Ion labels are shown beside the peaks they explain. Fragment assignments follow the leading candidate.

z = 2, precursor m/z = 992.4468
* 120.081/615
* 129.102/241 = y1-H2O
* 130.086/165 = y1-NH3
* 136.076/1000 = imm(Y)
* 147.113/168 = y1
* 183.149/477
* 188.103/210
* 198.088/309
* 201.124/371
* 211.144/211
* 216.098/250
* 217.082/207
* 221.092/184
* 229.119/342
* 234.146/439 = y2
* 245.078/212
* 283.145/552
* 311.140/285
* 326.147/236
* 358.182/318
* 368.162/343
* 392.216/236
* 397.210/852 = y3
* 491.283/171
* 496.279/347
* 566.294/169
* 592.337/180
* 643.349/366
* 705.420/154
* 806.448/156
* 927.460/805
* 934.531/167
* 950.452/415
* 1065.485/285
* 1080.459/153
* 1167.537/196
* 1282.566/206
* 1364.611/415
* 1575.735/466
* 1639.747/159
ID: Q(-17.03)TTGSGSSQELDREQYSK [15%]; alternatively QTTGSGSSQ(-17.03)ELDREQYSK [10%]; alternatively QTTGSGSSQELDREQ(-17.03)YSK [10%]; alternatively other [65%]
Positional isomers that this scan does not fully resolve.
Observed mass: 1982.879 Da

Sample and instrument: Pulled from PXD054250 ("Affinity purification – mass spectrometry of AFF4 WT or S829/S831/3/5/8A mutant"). The specimen is from Homo sapiens. Conditions of this sample: strain: HEK293T; material: cells; treatment: insulin; dose: 100 nM; time: 30 min; extract: anti-FLAG immunoprecipitation. Protein cleavage by trypsin. Data were collected on Orbitrap Fusion Lumos. Fragment m/z values are singly charged equivalents where a charge could be assigned, and as recorded otherwise.